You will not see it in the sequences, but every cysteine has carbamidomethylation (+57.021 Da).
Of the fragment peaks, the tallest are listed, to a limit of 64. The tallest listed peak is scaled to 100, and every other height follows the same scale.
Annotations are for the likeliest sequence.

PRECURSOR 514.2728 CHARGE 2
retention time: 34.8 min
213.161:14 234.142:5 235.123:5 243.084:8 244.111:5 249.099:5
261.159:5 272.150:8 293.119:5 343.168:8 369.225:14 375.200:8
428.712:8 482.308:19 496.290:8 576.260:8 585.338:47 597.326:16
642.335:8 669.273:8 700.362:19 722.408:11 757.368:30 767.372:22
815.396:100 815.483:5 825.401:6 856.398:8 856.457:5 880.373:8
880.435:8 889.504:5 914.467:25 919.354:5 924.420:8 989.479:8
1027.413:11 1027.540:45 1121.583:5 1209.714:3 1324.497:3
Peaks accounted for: y7 at 815.396 | y5 at 585.338 | prec at 1027.540 | y8 at 914.467 | y6 at 700.362 | b2 at 213.161 | y3 at 375.200 | y2 at 261.159
Peptide matches:
#1 IVDDPLNNK, probability 0.99
Modified residues: none
Precursor mass error: -3.4 ppm
Share of listed intensity explained: 47%
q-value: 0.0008

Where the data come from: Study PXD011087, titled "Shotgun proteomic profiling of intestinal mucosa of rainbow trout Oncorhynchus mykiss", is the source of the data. Sample source (organism): Oncorhynchus mykiss. Posterior intestinal mucosa scraped, pooled from 3 fish, lysed in urea/thiourea/CHAPS buffer, FASP digestion with trypsin/Lys-C, iRT peptides spiked; microflow C18 LC on TripleTOF 5600+, information-dependent acquisition (Top-40) for library, SWATH for quantification. Experimental condition: material: posterior intestinal mucosa; treatment: mock exposure (sterile tryptic soya broth); time: 3 days post exposure; extract: FASP tryptic digest. Protease: trypsin. MS/MS acquired on TripleTOF 5600.